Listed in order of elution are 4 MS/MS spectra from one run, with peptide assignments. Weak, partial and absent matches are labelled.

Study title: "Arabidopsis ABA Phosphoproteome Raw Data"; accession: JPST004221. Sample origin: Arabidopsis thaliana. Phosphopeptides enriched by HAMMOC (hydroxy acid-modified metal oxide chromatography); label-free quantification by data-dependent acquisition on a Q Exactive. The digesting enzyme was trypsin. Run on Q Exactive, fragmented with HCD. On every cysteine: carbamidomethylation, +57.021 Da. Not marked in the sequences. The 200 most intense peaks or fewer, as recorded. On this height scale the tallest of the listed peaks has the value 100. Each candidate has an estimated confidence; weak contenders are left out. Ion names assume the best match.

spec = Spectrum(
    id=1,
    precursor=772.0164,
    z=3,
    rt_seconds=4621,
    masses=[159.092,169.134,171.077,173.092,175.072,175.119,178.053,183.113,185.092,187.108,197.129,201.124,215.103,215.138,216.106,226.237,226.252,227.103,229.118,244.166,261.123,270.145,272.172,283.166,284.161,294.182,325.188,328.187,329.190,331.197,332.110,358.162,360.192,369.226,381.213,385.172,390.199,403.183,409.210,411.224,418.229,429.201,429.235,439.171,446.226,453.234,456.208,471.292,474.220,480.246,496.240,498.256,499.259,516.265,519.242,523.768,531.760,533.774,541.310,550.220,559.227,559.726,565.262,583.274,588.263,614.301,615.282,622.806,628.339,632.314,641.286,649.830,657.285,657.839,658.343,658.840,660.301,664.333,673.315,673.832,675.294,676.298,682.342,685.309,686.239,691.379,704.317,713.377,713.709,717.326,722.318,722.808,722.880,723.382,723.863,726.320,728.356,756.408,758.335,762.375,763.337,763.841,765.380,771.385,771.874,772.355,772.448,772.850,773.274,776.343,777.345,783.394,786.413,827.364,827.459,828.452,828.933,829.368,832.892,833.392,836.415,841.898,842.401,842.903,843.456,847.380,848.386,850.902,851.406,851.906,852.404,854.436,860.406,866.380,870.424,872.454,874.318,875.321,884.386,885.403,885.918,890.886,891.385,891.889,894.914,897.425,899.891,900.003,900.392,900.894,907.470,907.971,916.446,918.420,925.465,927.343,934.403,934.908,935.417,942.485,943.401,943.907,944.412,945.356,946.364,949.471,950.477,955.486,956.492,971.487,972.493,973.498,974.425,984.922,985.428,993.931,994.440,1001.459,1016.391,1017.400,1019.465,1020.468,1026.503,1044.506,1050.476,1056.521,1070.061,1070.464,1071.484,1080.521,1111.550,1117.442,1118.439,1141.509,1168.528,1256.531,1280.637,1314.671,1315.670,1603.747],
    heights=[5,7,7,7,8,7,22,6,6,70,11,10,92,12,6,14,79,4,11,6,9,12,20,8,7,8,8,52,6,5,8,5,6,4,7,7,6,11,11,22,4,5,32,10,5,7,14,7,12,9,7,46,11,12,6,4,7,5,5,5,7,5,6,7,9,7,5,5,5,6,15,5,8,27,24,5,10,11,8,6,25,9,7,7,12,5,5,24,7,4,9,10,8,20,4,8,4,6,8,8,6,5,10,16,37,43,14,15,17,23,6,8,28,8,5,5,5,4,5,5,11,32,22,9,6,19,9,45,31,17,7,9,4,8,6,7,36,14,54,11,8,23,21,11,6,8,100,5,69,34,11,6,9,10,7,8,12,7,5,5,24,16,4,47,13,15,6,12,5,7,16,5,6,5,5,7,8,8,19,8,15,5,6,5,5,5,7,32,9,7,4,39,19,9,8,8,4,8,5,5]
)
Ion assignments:
390.199	y_3
519.242	y_4
686.239	y_5
874.318	y_7
945.356	y_8
1016.391	y_9
1117.442	y_10
559.227	y_10++
899.891	y_17++
943.401	y_18++
993.931	y_19++
1050.476	y_20++
215.103	b_2
328.187	b_3
429.235	b_4
516.265	b_5
588.263	y_5-H3PO4
675.294	y_6-H3PO4
776.343	y_7-H3PO4
847.380	y_8-H3PO4
927.343	y_8-H2O
918.420	y_9-H3PO4
1019.465	y_10-H3PO4
550.220	y_10-H2O++
704.317	y_14-H3PO4++
1603.747	y_16-H3PO4
850.902	y_17-H3PO4++
890.886	y_17-H2O++
934.403	y_18-H2O++
984.922	y_19-H2O++
411.224	b_4-H2O
498.256	b_5-H2O
1080.521	b_11-H2O
1280.637	b_13-H2O
187.108	a_2
169.134	int. PV-CO
173.092	int. TA
175.072	int. SS
183.113	int. VT-H2O
185.092	int. SP
197.129	int. PV
201.124	int. VT
215.138	int. LT
294.182	int. PPV
381.213	int. SPPV
409.210	int. PPVD
496.240	int. PPVDS
583.274	int. PPVDSS
216.106	b_2 iso1
329.190	b_3 iso1
499.259	b_5-H2O iso1
559.726	y_10++ iso1
676.298	y_6-H3PO4 iso1
777.345	y_7-H3PO4 iso1
848.386	y_8-H3PO4 iso1
851.406	y_17-H3PO4++ iso1
851.906	y_17-H3PO4++ iso2
852.404	y_17-H3PO4++ iso3
875.321	y_7 iso1
891.385	y_17-H2O++ iso1
891.889	y_17-H2O++ iso2
900.392	y_17++ iso1
900.894	y_17++ iso2
934.908	y_18-H2O++ iso1
935.417	y_18-H2O++ iso2
943.907	y_18++ iso1
944.412	y_18++ iso2
946.364	y_8 iso1
985.428	y_19-H2O++ iso1
994.440	y_19++ iso1
1017.400	y_9 iso1
1020.468	y_10-H3PO4 iso1
1118.439	y_10 iso1
Suggested sequence: DVLTSPPVDSSVTAATSS[Phospho]ENEK (90%)
Calculated mass: 2313.0261 Da; Matched intensity: 50%; Precursor neutral mass: 2313.027 Da

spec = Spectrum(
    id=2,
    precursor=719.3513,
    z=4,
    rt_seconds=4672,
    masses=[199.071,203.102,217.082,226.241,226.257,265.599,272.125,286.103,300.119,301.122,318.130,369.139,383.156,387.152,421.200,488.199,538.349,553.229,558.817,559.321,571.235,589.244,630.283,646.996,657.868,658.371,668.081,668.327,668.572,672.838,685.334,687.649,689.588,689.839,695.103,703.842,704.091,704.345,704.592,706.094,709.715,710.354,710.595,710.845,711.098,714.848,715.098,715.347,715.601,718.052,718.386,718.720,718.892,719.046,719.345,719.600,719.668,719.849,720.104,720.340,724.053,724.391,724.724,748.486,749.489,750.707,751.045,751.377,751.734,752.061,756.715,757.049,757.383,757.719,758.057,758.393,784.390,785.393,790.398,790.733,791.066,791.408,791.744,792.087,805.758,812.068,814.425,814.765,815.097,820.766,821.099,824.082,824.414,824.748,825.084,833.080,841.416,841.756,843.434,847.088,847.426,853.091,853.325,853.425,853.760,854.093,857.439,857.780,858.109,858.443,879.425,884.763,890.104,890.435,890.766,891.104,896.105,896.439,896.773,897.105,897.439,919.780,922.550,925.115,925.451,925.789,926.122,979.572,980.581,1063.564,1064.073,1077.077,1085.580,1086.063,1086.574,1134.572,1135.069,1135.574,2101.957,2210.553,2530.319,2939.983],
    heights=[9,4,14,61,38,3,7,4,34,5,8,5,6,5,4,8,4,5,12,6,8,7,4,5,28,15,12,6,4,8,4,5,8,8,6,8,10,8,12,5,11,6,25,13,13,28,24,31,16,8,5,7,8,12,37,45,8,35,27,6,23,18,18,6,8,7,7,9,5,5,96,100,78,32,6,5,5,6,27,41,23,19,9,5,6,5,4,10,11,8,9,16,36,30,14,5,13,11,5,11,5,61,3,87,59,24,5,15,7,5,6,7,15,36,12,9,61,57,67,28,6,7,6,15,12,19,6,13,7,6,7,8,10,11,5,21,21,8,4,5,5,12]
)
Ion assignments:
538.349	y_4
748.486	y_6
922.550	y_8
979.572	y_9
558.817	y_10++
657.868	y_12++
1134.572	y_20++
756.715	y_20+++
790.398	y_21+++
824.082	y_22+++
853.091	y_23+++
896.105	y_24+++
925.115	y_25+++
318.130	b_3
1085.580	y_20-H3PO4++
300.119	b_3-H2O
387.152	b_4-H2O
488.199	b_5-H2O
589.244	b_6-H2O
714.848	p-H2O++++
715.098	p-NH3++++
199.071	int. SE-H2O
203.102	int. TT
217.082	int. SE
272.125	int. SSP
301.122	b_3-H2O iso1
559.321	y_10++ iso1
658.371	y_12++ iso1
715.347	p-NH3++++ iso1
715.601	p-NH3++++ iso2
757.049	y_20+++ iso1
757.383	y_20+++ iso2
757.719	y_20+++ iso3
790.733	y_21+++ iso1
791.066	y_21+++ iso2
824.414	y_22+++ iso1
824.748	y_22+++ iso2
825.084	y_22+++ iso3
853.425	y_23+++ iso1
853.760	y_23+++ iso2
854.093	y_23+++ iso3
896.439	y_24+++ iso1
896.773	y_24+++ iso2
897.105	y_24+++ iso3
925.451	y_25+++ iso1
925.789	y_25+++ iso2
926.122	y_25+++ iso3
980.581	y_9 iso1
1135.069	y_20++ iso1
1135.574	y_20++ iso2
Suggested sequence: TSESTTPFSSRPTT[Phospho]PTHGSSPIHLLR (45%) or TSESTTPFSS[Phospho]RPTTPTHGSSPIHLLR (20%) or TSESTTPFS[Phospho]SRPTTPTHGSSPIHLLR (20%) or TSESTTPFSSRPT[Phospho]TPTHGSSPIHLLR (10%)
Precursor neutral mass: 2873.376 Da

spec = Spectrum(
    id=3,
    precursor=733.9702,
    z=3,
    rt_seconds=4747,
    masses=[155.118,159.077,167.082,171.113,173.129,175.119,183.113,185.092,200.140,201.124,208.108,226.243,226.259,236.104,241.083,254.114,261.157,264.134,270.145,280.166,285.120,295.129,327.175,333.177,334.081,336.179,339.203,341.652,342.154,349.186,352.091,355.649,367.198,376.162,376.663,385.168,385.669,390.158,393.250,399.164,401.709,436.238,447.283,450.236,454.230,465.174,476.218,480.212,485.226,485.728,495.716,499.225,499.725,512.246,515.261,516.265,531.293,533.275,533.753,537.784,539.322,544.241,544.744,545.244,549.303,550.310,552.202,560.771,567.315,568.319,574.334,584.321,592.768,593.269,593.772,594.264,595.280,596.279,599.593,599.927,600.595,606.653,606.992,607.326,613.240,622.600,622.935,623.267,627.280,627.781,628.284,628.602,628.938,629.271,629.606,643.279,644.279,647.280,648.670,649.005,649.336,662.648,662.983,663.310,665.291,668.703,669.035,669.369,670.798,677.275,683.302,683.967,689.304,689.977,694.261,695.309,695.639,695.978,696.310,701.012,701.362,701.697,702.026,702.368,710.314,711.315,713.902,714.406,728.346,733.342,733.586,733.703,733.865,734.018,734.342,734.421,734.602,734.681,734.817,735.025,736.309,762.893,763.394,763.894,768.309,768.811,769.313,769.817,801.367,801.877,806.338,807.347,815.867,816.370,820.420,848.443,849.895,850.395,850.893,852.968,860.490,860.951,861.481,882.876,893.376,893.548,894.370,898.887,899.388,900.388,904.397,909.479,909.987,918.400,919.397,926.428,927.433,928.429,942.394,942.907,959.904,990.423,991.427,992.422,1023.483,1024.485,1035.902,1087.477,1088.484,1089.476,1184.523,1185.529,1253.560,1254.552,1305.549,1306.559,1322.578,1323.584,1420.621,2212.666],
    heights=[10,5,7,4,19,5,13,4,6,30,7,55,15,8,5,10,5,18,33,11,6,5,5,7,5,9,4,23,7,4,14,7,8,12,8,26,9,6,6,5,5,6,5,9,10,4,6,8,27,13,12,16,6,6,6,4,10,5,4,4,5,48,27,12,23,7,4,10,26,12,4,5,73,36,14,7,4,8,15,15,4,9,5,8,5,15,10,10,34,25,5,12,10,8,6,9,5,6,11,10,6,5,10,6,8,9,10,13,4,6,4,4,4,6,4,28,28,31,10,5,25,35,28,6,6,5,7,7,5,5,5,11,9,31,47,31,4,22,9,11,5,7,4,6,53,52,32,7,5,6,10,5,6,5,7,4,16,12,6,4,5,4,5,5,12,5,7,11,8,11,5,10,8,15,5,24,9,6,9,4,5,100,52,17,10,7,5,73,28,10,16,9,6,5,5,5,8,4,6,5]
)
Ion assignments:
333.177	y_3
480.212	y_4
643.279	y_5
806.338	y_6
893.376	y_7
990.423	y_8
495.716	y_8++
1087.477	y_9
544.241	y_9++
1184.523	y_10
592.768	y_10++
768.309	y_13++
201.124	b_2
465.174	b_4
552.202	b_5
665.291	b_6
926.428	y_8-CH4SO
1023.483	y_9-CH4SO
512.246	y_9-CH4SO++
560.771	y_10-CH4SO++
1253.560	y_11-H3PO4
627.280	y_11-H3PO4++
670.798	y_12-H3PO4++
736.309	y_13-CH4SO++
183.113	b_2-H2O
270.145	b_3-H3PO4
367.198	b_4-H3PO4
454.230	b_5-H3PO4
567.315	b_6-H3PO4
647.280	b_6-H2O
918.400	b_9-H3PO4
173.129	a_2
167.082	int. PS-H2O
185.092	int. PS
334.081	int. SS[Phospho]P-H2O
352.091	int. SS[Phospho]P
544.744	y_9++ iso1
545.244	y_9++ iso2
568.319	b_6-H3PO4 iso1
593.269	y_10++ iso1
593.772	y_10++ iso2
627.781	y_11-H3PO4++ iso1
628.284	y_11-H3PO4++ iso2
644.279	y_5 iso1
768.811	y_13++ iso1
769.313	y_13++ iso2
769.817	y_13++ iso3
807.347	y_6 iso1
919.397	b_9-H3PO4 iso1
927.433	y_8-CH4SO iso1
928.429	y_8-CH4SO iso2
991.427	y_8 iso1
992.422	y_8 iso2
1024.485	y_9-CH4SO iso1
1088.484	y_9 iso1
1185.529	y_10 iso1
1254.552	y_11-H3PO4 iso1
Suggested sequence: LSS[Phospho]PSLPSS[Phospho]PPPSYYM[Oxidation]GEK (90%)
Calculated mass: 2198.8884 Da; Matched intensity: 44%; Precursor neutral mass: 2198.889 Da

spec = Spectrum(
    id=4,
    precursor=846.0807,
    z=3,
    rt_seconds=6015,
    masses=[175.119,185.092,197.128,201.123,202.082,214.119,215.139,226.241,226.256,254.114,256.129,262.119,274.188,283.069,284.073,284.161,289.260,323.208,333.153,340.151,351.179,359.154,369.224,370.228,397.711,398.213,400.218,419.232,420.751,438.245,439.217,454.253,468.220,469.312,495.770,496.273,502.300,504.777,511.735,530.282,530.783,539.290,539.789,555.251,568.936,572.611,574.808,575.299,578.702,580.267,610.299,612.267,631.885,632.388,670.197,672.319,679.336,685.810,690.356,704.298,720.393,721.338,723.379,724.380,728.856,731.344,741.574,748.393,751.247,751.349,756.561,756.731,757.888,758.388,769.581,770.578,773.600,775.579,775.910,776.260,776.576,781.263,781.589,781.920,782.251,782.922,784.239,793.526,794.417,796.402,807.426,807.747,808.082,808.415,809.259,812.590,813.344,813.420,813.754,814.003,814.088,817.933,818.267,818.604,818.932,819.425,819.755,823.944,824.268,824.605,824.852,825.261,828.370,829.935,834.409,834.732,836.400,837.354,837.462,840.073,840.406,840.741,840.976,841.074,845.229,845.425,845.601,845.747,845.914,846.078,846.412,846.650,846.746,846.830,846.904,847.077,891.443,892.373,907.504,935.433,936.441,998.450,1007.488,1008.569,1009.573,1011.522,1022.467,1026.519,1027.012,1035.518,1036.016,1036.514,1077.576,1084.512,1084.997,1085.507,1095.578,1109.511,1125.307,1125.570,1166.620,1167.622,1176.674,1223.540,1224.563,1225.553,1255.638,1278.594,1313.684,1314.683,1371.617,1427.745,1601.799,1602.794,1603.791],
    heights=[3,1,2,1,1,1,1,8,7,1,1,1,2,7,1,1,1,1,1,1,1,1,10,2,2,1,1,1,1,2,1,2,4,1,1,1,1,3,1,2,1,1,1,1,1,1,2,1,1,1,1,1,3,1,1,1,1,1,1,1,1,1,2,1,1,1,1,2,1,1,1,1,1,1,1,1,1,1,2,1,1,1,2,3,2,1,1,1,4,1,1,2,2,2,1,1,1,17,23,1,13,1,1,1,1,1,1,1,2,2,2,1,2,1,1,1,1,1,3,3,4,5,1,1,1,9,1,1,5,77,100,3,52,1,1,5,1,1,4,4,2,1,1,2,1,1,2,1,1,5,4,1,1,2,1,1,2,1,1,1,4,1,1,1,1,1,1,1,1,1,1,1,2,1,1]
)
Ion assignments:
175.119	y_1
369.224	y_3
751.349	y_6
935.433	y_8
1022.467	y_9
511.735	y_9++
1109.511	y_10
555.251	y_10++
1223.540	y_11
612.267	y_11++
685.810	y_12++
468.220	b_4
723.379	b_7
794.417	b_8
397.711	b_8++
907.504	b_9
454.253	b_9++
504.777	b_10++
1095.578	b_11
1166.620	b_12
1313.684	b_13
757.888	b_15++
1601.799	b_16
1084.512	b_21++
438.245	y_4-H3PO4
837.462	y_8-H3PO4
419.232	y_8-H3PO4++
1011.522	y_10-H3PO4
1125.570	y_11-H3PO4
495.770	b_10-H2O++
1077.576	b_11-H2O
539.290	b_11-H2O++
574.808	b_12-H2O++
575.299	b_12-NH3++
1035.518	b_21-H3PO4++
813.420	p-H3PO4+++
840.073	p-H2O+++
846.078	p+++
185.092	int. SP
197.128	int. LT-H2O
202.082	int. NS
215.139	int. LT
262.119	int. FN
333.153	int. AFN
359.154	int. SSPS
400.218	int. PSSK
370.228	y_3 iso1
398.213	b_8++ iso1
496.273	b_10-H2O++ iso1
539.789	b_11-H2O++ iso1
724.380	b_7 iso1
758.388	b_15++ iso1
813.754	p-H3PO4+++ iso1
814.088	p-H3PO4+++ iso2
840.406	p-H2O+++ iso1
840.741	p-H2O+++ iso2
841.074	p-H2O+++ iso3
846.412	p+++ iso1
846.746	p+++ iso2
847.077	p+++ iso3
936.441	y_8 iso1
1036.016	b_21-H3PO4++ iso1
1036.514	b_21-H3PO4++ iso2
1167.622	b_12 iso1
1314.683	b_13 iso1
1602.794	b_16 iso1
1603.791	b_16 iso2
Suggested sequence: [Gln->pyro-Glu]-QRAEALAALTSAFNSSPSSKS[Phospho]PPR (90%) or [Gln->pyro-Glu]-QRAEALAALTSAFNSSPSS[Phospho]KSPPR (5%)
Calculated mass: 2535.2119 Da; Matched intensity: 73%; Precursor neutral mass: 2535.220 Da